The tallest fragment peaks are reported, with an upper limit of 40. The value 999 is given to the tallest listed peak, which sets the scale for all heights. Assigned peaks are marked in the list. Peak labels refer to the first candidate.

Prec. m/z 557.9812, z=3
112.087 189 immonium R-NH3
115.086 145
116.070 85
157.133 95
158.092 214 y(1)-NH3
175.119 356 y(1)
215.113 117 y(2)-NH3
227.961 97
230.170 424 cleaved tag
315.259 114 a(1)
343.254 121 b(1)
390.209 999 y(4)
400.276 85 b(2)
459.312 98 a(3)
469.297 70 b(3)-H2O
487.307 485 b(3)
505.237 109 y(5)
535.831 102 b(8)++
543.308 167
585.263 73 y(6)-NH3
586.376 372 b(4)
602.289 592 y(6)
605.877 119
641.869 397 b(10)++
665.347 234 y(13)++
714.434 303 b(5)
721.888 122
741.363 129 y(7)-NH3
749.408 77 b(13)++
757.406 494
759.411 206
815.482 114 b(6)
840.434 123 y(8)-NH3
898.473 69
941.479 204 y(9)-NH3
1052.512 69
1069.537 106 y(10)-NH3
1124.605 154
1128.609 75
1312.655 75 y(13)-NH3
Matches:
#1 [TMT6plex]-LGSVQTVRPDGTGR: 0.99
Mods: a TMT 6/10/11-plex tag on the N-terminus
Monoisotopic mass: 1670.9267 Da
Precursor mass error: -2.9 ppm
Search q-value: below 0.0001
Measured neutral mass: 1670.922 Da

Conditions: Biological source: Drosophila melanogaster. Experimental condition: material: embryos; time: 18-24 h after egg laying; extract: anti-HA immunoprecipitation; mixed conditions: BRWD3-HA IP and Oregon-R control IP, 3 replicates each. Peptides were generated by digestion with trypsin. MS2 spectra: HCD, acquired on Orbitrap Fusion.